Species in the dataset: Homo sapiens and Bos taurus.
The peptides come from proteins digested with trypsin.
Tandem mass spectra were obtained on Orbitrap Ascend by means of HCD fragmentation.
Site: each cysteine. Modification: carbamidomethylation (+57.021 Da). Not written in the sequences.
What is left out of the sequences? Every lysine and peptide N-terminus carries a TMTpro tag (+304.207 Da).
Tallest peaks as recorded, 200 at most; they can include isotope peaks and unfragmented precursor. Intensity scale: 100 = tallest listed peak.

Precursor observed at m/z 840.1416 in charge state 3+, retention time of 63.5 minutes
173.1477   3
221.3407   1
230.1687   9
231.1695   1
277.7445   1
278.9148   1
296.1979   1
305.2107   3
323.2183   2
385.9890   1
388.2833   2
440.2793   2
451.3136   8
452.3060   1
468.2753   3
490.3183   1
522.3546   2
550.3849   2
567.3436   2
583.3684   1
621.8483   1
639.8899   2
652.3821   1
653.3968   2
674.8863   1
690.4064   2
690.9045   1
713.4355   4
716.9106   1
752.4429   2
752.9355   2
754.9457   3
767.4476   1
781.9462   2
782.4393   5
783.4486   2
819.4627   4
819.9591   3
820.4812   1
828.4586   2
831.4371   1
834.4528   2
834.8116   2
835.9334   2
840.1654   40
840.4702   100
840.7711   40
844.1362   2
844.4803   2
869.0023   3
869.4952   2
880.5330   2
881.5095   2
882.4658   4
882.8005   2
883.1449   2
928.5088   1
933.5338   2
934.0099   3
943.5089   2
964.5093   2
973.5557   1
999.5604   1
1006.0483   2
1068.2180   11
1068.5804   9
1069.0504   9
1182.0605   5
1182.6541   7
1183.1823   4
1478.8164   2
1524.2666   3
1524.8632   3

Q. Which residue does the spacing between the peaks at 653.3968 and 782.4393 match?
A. A residue mass of 129.0426, that of glutamate (E), matches the observed gap of 129.0425.

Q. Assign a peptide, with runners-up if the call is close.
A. KLEGELTEEVEMAK
Match confidence: near certain, 99%

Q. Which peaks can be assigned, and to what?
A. 451.3136: y1, 490.3183: b3++, 522.3546: y2, 583.3684: b5++, 639.8899: b6++, 653.3968: y3, 754.9457: b8++, 782.4393: y4, 783.4486: y4 isotope, 819.4627: b9++, 819.9591: b9++ isotope, 869.0023: b10++, 881.5095: y5, 882.4658: y13-H2O++, 933.5338: b11++

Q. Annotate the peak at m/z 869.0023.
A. m/z 869.0023 is assigned as b10++, that is, the first 10 residues (KLEGELTEEV), charge 2+.

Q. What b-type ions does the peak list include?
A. b3, b5, b6, b8, b9, b10 and b11.